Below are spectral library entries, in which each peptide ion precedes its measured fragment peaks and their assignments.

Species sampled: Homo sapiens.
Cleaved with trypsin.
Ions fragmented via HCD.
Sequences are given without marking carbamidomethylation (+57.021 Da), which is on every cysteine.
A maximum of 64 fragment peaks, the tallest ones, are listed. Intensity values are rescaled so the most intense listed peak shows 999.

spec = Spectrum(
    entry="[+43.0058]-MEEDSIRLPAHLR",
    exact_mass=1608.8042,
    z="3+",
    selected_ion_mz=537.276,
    mz_array=[718.387, 653.866, 889.454, 104.053, 589.344, 299.062, 549.315, 300.061, 175.054, 147.059, 531.830, 709.382, 416.037, 504.108, 450.246, 593.352, 529.257, 175.119, 261.090, 774.426, 648.383, 186.088, 233.095, 644.860, 415.037, 167.056, 169.061, 523.275, 322.187, 522.940, 431.772, 360.028, 149.045, 359.029, 110.072, 520.253, 297.180, 304.095, 281.051, 282.051, 506.938, 188.074, 792.435, 509.200, 520.744, 129.066, 239.095, 762.582, 531.934, 797.398, 706.435, 496.299, 425.262, 700.375, 488.314, 213.069, 158.027, 392.120, 259.075, 410.130, 141.066, 259.093, 431.192, 531.602],
    intensity_array=[999, 632, 423, 347, 333, 311, 260, 259, 256, 238, 196, 171, 164, 130, 128, 107, 98, 92, 92, 91, 88, 86, 86, 65, 64, 63, 62, 61, 54, 49, 49, 38, 37, 37, 36, 36, 36, 34, 34, 34, 34, 33, 32, 29, 28, 28, 28, 28, 27, 26, 26, 25, 25, 25, 24, 23, 23, 22, 22, 22, 22, 21, 21, 17],
    label=["y12^2", "y11^2", "", "immonium M", "y10^2", "", "", "", "b1", "a1", "y9^2", "y12-H2O^2", "", "", "", "y5", "", "y1", "", "", "", "", "", "y11-H2O^2", "", "", "", "", "AHL internal", "", "y7^2", "", "", "", "immonium H", "", "y5^2", "b2", "", "", "", "", "", "", "", "", "", "", "precursor-NH3^3 isotope", "", "y6", "y4", "y3", "", "y8^2", "", "", "", "", "", "", "EE internal", "", "precursor-NH3^3"]
)
Assignment confidence: almost certain, 99%